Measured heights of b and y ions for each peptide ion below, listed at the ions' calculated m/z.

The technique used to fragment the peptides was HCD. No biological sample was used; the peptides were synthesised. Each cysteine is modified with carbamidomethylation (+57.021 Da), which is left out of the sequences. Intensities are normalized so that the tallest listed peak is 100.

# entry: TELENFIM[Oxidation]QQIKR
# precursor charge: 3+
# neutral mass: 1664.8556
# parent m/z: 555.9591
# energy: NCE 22
932.535 1% = y7
847.420 1% = b7
819.451 1% = y6
782.911 6% = y12++
734.336 1% = b6
718.390 100% = y11++
672.415 1% = y5
661.848 28% = y10++
597.327 17% = y9++
587.267 1% = b5
540.305 5% = y8++
473.224 2% = b4
466.771 6% = y7++
416.298 1% = y3
410.229 2% = y6++
344.182 5% = b3
336.711 1% = y5++
303.214 1% = y2
272.682 1% = y4++
231.098 47% = b2
175.119 1% = y1

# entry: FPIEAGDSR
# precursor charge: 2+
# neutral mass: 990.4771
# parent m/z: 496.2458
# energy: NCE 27
844.416 14% = y8
747.363 56% = y7
730.341 16% = b7
634.279 61% = y6
558.292 3% = b5
505.237 28% = y5
487.255 9% = b4
434.199 10% = y4
422.712 100% = y8++
377.178 1% = y3
374.185 4% = y7++
358.213 6% = b3
262.151 49% = y2
245.128 25% = b2
175.119 2% = y1

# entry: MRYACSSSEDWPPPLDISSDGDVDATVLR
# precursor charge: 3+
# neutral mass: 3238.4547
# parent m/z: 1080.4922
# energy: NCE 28
1769.892 14% = y17
1672.839 14% = y16
1462.702 9% = y14
1373.525 52% = b11
1347.675 15% = y13
1279.598 6% = y24++
1234.591 33% = y12
1187.446 71% = b10
1147.559 17% = y11
1060.527 25% = y10
945.500 23% = y9
933.976 100% = y18++
885.449 55% = y17++
836.923 7% = y16++
773.452 17% = y7
735.792 20% = b12++
687.266 9% = b11++
682.280 8% = b5
674.383 8% = y6
559.356 22% = y5
387.271 5% = y3
175.119 26% = y1